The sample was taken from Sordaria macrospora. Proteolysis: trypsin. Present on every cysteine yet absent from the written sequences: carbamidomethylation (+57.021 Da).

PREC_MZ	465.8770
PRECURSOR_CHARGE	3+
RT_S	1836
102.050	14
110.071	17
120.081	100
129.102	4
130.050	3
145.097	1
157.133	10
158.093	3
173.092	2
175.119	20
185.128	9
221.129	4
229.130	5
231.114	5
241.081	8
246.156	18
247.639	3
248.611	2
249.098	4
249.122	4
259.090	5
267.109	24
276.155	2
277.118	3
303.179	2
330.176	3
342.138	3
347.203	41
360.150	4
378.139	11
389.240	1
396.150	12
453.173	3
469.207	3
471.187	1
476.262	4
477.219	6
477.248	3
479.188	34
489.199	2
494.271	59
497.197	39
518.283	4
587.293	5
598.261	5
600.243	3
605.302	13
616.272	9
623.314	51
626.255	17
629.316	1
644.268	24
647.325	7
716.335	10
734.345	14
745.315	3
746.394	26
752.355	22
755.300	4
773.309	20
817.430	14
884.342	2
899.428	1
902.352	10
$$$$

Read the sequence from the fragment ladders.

For the precursor at m/z 465.8770 in charge state 3+, the neutral mass is 1394.609 Da.

y ions in order from the C-terminus, measured from water plus a proton (19.018):
y1 175.119: +156.101 = R
y2 246.156: +71.037 = A
y3 347.203: +101.047 = T
y4 494.271: +147.068 = F
y5 623.314: +129.043 = E
y6 752.355: +129.041 = E
y7 899.428: +147.073 = F
The last y ion falls 496.19 short of MH+, which corresponds to an unassigned stretch

b ladder from the N-terminus, baseline proton = 1.007:
b2 267.109: +266.102 = a gap that could be E + H
b3 396.150: +129.041 = E
b4 497.197: +101.047 = T
b5 644.268: +147.071 = F
b6 773.309: +129.041 = E
b7 902.352: +129.043 = E

Reading, N- to C-terminus: (266.102 Da)ETFEEFTAR (unresolved stretches are given as masses).

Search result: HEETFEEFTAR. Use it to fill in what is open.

266.102: HE, 266.102 by calculation
The peptide's calculated mass is 1394.610 Da.

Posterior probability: 99%
Assigned peaks:
Imm-H: 110.07
Imm-F: 120.08
int TA-CO: 145.10
y1-NH3: 158.09
int TA: 173.09
y1: 175.12
int TF-CO: 221.13
y2-NH3: 229.13
int TF-H2O: 231.11
int EE-H2O: 241.08
y2: 246.16
y4(2+): 247.64
b2-H2O: 249.10
int TF: 249.12
int EE: 259.09
b2: 267.11
int FE: 277.12
y3-NH3: 330.18
y3: 347.20
b3-H2O: 378.14
b3: 396.15
y4-H2O: 476.26
y4-NH3: 477.25
b4-H2O: 479.19
y4: 494.27
b4: 497.20
y5-H2O: 605.30
a5: 616.27
y5: 623.31
b5-H2O: 626.26
b5: 644.27
y6-H2O: 734.35
a6: 745.32
y6: 752.36
b6-H2O: 755.30
b6: 773.31
b7-H2O: 884.34
y7: 899.43
b7: 902.35